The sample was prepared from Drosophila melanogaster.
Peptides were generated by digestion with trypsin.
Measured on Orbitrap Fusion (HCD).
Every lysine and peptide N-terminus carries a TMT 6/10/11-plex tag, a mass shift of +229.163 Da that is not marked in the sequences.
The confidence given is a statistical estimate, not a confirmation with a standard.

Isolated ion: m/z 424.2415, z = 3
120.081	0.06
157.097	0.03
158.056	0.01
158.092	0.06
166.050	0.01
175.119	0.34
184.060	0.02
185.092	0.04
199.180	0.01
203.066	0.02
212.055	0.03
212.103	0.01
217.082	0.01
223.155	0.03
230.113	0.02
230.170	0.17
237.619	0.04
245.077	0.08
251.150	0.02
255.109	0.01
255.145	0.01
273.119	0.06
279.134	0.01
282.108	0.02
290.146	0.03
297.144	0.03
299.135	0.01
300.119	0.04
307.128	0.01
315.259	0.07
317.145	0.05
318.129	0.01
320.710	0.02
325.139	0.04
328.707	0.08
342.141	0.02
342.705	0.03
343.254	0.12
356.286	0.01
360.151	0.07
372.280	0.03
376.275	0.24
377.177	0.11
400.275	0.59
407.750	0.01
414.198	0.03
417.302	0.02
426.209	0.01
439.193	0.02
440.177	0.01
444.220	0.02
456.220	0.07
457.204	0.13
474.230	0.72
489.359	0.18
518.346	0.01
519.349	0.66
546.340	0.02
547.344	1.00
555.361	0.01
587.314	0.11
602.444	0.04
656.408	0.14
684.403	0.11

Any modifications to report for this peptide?
The answer is no.

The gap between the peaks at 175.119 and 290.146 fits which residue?
Subtraction gives 115.027, which matches the residue mass of aspartate (D) (115.027).

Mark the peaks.
175.119	y1
290.146	y2
377.177	y3
474.230	y4
237.619	y4^2
587.314	y5
343.254	b1
400.275	b2
547.344	b3
684.403	b4
342.705	b4^2
158.092	y1-NH3
273.119	y2-NH3
360.151	y3-NH3
456.220	y4-H2O
457.204	y4-NH3
315.259	a1
372.280	a2
519.349	a3
656.408	a4
157.097	internal-PS-CO
185.092	internal-PS
203.066	internal-SD
223.155	internal-HL-CO
251.150	internal-HL
282.108	internal-PSD-H2O
300.119	internal-PSD
120.081	immonium F
230.170	tag ion

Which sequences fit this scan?
LGFHLPSDR
Confidence: 0.99